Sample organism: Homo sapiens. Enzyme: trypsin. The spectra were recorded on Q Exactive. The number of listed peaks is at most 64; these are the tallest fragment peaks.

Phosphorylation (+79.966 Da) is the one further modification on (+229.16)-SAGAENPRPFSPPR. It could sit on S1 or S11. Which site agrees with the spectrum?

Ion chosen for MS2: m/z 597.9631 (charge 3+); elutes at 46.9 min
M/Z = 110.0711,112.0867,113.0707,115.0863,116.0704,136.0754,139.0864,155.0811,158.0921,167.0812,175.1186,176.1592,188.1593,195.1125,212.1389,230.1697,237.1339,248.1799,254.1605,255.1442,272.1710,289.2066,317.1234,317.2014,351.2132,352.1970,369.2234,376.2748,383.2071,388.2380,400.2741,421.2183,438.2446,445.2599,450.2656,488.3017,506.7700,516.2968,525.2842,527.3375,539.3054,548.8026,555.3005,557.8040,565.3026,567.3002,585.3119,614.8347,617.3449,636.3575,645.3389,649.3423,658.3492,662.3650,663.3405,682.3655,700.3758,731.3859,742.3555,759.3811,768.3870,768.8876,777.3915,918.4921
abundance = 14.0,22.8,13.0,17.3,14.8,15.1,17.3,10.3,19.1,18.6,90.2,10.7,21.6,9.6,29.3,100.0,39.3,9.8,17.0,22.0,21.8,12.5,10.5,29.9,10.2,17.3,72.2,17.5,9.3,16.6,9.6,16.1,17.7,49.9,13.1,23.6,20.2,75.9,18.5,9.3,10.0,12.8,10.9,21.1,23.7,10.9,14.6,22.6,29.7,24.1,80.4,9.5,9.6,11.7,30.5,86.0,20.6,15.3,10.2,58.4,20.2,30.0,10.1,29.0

Answer: S11 ((+229.16)-SAGAENPRPFS(+79.97)PPR). b4 at 516.2968, b5 at 645.3389 and b6 at 759.3811 will fit S11 but will not fit S1.

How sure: near certain
Assignments: 112.09 -> R-17 immonium, 158.09 -> y1-17, 175.12 -> y1, 195.11 -> int PP, 230.17 -> whole tag, 254.16 -> y2-18, 255.14 -> y2-17, 272.17 -> y2, 289.21 -> a1, 317.20 -> b1, 351.21 -> y3-18, 352.20 -> y3-17, 369.22 -> y3, 388.24 -> b2, 438.24 -> y4-98, 445.26 -> b3, 488.30 -> a4, 506.77 -> b8(2+), 516.30 -> b4, 525.28 -> y9-98(2+), 555.30 -> b9(2+), 565.30 -> p-98(3+), 585.31 -> y5-98, 617.34 -> a5, 645.34 -> b5, 663.34 -> b11-98(2+), 682.37 -> y6-98, 731.39 -> a6, 742.36 -> b6-17, 759.38 -> b6